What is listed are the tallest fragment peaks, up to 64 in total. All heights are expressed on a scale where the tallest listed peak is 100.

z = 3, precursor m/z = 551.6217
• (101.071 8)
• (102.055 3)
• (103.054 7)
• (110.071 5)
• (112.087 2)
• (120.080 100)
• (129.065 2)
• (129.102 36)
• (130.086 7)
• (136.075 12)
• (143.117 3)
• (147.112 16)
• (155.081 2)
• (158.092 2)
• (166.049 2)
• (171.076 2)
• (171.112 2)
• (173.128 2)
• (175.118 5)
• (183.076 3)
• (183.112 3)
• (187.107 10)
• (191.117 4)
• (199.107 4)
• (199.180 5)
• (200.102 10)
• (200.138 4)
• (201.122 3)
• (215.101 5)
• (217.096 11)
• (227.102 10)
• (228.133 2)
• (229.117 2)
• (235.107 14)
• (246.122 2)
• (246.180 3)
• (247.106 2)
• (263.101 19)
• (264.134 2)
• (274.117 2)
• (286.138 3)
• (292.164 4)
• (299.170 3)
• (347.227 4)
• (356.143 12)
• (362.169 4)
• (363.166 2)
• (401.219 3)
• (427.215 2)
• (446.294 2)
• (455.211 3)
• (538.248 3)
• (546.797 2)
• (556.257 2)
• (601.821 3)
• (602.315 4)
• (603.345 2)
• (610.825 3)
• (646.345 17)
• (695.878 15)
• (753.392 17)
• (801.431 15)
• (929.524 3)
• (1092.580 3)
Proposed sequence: FDVAQYKPEEVTVK (confidence 0.99)
Monoisotopic mass: 1651.8457 Da; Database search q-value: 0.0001; Protein: BMA-HSP-25, isoform c (Bma-hsp-25, A0A4E9ERK7); Location: 133-146; Species: Brugia malayi; Residues the ladder does not order: P8-E10
What each peak is:
120.080  immonium F
129.102  y1-H2O+
263.101  b2+
753.392  y13++
646.345  y11++
147.112  y1+
695.878  y12++
801.431  y7+
235.107  a2+
136.075  immonium Y
356.143  internal-PEE
187.107  internal-DV-CO
200.102  internal-AQ
227.102  internal-PE
101.071  immonium Q
130.086  y1-NH3+
215.101  internal-DV
602.315  y10-NH3++
362.169  b3+
292.164  internal-YK
199.107  internal-PE-CO
347.227  y3+
183.112  internal-VT-H2O
610.825  y10++
246.180  y2+
102.055  immonium E
286.138  internal-DVA
929.524  y8+
401.219  y7++
201.122  internal-VT
299.170  internal-VAQ
143.117  internal-VA-CO
601.821  y10-H2O++
455.211  internal-PEEV
1092.580  y9+
173.128  internal-VT-CO
171.112  internal-VA
446.294  y4+
363.166  internal-AQY
546.797  y9++
556.257  internal-PEEVT
229.117  internal-EV

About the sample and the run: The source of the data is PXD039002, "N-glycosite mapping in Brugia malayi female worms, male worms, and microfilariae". organism=Brugia malayi. Recorded for this sample: material: whole worms; time: adult male; treatment: PNGase F deglycosylation in 18O water; extract: total tryptic peptides (no enrichment). The proteins underwent trypsin digestion. MS used: Q Exactive.